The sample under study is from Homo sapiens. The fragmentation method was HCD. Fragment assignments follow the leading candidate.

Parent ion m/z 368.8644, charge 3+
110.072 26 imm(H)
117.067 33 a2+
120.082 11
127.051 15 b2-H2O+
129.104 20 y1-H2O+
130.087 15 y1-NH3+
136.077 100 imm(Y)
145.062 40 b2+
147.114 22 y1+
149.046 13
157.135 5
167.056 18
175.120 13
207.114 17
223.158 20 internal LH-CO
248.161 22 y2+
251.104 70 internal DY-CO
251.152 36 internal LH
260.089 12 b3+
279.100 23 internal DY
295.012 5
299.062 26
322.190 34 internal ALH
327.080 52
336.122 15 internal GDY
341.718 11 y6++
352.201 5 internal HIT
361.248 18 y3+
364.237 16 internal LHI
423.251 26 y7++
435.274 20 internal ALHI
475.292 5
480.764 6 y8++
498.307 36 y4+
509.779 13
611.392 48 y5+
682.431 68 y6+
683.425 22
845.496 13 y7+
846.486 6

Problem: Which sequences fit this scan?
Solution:
- SGDYALHITK 99%

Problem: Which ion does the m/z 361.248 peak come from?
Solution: That's y3+ at m/z 361.248, in other words the last 3 residues (ITK), charge 1+.